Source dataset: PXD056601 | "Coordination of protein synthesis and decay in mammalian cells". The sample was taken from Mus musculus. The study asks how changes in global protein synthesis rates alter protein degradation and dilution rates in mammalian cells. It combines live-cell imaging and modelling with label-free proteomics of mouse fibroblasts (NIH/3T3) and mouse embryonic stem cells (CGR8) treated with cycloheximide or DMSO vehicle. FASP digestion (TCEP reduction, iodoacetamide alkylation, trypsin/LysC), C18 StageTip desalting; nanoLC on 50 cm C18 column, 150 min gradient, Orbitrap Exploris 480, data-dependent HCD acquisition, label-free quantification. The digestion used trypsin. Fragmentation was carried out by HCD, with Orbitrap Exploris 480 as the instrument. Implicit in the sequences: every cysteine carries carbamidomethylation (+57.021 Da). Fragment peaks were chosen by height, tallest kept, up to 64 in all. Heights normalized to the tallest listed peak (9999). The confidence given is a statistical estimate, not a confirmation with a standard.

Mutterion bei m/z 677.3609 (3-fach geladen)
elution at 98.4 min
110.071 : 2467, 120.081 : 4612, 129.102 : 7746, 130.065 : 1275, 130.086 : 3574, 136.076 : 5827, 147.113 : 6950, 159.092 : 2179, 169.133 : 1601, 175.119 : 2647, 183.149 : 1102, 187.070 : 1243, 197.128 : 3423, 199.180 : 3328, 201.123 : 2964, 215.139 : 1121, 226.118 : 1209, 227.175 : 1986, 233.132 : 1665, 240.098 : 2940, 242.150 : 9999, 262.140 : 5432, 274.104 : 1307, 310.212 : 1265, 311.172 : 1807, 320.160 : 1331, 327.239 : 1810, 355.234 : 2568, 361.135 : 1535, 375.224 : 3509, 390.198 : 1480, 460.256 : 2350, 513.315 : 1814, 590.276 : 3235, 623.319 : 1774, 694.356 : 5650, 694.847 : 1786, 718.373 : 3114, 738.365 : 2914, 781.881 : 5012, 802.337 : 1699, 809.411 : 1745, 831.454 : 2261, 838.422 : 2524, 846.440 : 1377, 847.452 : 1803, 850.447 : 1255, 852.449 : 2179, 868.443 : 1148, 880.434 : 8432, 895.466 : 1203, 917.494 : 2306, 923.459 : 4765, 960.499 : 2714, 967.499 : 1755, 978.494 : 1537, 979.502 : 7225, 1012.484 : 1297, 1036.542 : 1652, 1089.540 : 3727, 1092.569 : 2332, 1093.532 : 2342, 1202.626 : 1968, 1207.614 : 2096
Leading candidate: GALLLSSGELEELKAENEK, 99%
PTMs: none | Elemental formula: C87H148N22O33 | Error: +1.5 ppm | Matched intensity: 37% | Backbone bonds with an ion: 13 of 18 | Protein: Golgb1 protein (Golgb1, B2RWW2) | Position in protein: 493-511 | Protein's organism: Mus musculus | Order taken from the database: G1-L3, G8-E9, A15-E16, N17-E18
Peak labels:
110.071 : 2467 unassigned, 120.081 : 4612 unassigned, 129.102 : 7746 y1-H2O, 130.065 : 1275 unassigned, 130.086 : 3574 y1-NH3, 136.076 : 5827 unassigned, 147.113 : 6950 y1, 159.092 : 2179 unassigned, 169.133 : 1601 unassigned, 175.119 : 2647 unassigned, 183.149 : 1102 unassigned, 187.070 : 1243 unassigned, 197.128 : 3423 unassigned, 199.180 : 3328 unassigned, 201.123 : 2964 unassigned, 215.139 : 1121 unassigned, 226.118 : 1209 unassigned, 227.175 : 1986 unassigned, 233.132 : 1665 unassigned, 240.098 : 2940 unassigned, 242.150 : 9999 b3, 262.140 : 5432 unassigned, 274.104 : 1307 SGE internal, 310.212 : 1265 unassigned, 311.172 : 1807 unassigned, 320.160 : 1331 unassigned, 327.239 : 1810 a4, 355.234 : 2568 b4, 361.135 : 1535 SSGE internal, 375.224 : 3509 unassigned, 390.198 : 1480 y3, 460.256 : 2350 unassigned, 513.315 : 1814 unassigned, 590.276 : 3235 y5, 623.319 : 1774 unassigned, 694.356 : 5650 unassigned, 694.847 : 1786 y12²⁺, 718.373 : 3114 y6, 738.365 : 2914 y13²⁺, 781.881 : 5012 y14²⁺, 802.337 : 1699 unassigned, 809.411 : 1745 unassigned, 831.454 : 2261 y7, 838.422 : 2524 y15²⁺, 846.440 : 1377 unassigned, 847.452 : 1803 unassigned, 850.447 : 1255 unassigned, 852.449 : 2179 unassigned, 868.443 : 1148 unassigned, 880.434 : 8432 unassigned, 895.466 : 1203 unassigned, 917.494 : 2306 unassigned, 923.459 : 4765 unassigned, 960.499 : 2714 y8, 967.499 : 1755 unassigned, 978.494 : 1537 unassigned, 979.502 : 7225 unassigned, 1012.484 : 1297 unassigned, 1036.542 : 1652 unassigned, 1089.540 : 3727 y9, 1092.569 : 2332 unassigned, 1093.532 : 2342 unassigned, 1202.626 : 1968 y10, 1207.614 : 2096 unassigned